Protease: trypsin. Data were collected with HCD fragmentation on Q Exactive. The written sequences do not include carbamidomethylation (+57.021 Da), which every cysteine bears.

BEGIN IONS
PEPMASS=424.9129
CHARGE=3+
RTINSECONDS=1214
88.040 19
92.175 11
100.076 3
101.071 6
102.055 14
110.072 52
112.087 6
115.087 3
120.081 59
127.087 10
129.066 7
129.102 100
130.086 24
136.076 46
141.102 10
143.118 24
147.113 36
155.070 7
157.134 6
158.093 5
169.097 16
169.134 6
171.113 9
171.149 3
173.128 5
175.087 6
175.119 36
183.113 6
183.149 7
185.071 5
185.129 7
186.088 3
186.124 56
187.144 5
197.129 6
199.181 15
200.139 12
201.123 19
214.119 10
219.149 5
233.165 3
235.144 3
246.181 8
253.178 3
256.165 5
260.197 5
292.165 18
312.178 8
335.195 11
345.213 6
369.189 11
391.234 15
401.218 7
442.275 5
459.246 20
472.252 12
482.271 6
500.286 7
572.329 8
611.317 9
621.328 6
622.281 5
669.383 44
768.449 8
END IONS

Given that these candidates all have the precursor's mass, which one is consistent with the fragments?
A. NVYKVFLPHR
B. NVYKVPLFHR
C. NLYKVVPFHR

Selected: B, NVYKVPLFHR.

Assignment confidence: confident, 99%
Fragment annotation: 110.072 = imm(H) | 112.087 = imm(R-NH3) | 120.081 = imm(F) | 136.076 = imm(Y) | 158.093 = y1-NH3 | 175.119 = y1 | 186.124 = a2 | 214.119 = b2 | 312.178 = y2 | 335.195 = y5++ | 391.234 = int VYK | 459.246 = y3 | 572.329 = y4 | 669.383 = y5 | 768.449 = y6